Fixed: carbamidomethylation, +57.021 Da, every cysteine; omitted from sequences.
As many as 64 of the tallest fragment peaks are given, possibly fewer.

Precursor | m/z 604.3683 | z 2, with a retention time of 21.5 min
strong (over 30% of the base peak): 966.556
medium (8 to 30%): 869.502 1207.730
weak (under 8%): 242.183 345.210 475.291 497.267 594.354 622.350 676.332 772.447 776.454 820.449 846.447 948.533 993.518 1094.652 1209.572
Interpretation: LKPPSGLGLPTK
Reliability: 0.90
Calculated monoisotopic mass: 1206.7336 Da
Error: -9.6 ppm
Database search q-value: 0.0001
Protein: Aconitate hydratase, mitochondrial (PDIGIT_LOCUS11642, A0A9W4UKW9)
Position in protein: 524-535
Species: Periconia digitata
Stretches of unproven order: S5-L9, P10-K12
Matched peaks:
345.210 y3
772.447 y8
869.502 y9
966.556 y10
1094.652 y11
242.183 b2
948.533 y10-18
1207.730 prec

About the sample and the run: The sample derives from Periconia digitata. The sample: strain: Y3 (CNCM I-4278); material: mycelium. The digestion used trypsin. Source instrument: timsTOF Pro.